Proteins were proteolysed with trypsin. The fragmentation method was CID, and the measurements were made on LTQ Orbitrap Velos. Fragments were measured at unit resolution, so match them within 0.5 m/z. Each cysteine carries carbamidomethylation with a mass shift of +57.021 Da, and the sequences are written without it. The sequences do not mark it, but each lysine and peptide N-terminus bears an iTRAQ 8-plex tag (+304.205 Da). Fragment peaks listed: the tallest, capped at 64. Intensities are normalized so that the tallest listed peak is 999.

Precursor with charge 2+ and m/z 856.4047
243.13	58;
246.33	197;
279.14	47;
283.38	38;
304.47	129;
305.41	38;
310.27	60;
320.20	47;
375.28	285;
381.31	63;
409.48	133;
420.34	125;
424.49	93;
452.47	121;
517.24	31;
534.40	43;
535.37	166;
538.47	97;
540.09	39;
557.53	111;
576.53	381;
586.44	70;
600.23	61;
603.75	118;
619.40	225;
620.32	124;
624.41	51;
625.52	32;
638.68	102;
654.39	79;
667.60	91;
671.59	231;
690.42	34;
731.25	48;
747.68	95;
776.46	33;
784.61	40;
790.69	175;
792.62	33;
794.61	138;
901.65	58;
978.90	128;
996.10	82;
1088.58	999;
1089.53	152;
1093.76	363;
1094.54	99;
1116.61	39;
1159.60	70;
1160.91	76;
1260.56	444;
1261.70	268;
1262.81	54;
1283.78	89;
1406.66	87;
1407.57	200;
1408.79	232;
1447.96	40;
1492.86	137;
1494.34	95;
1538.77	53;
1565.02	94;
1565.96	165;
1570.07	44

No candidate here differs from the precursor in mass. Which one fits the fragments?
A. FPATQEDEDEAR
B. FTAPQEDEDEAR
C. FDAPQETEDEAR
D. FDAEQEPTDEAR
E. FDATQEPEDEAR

B

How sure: 0.99
Matched peaks: 1088.58 y9, 1260.56 y11, 1093.76 b7, 375.28 y3, 1261.70 y11 isotope, 619.40 y5, 246.33 y2, 535.37 b2-H2O, 1089.53 y9 isotope, 978.90 b6, 452.47 b1, 424.49 a1, 1159.60 y10, 624.41 b3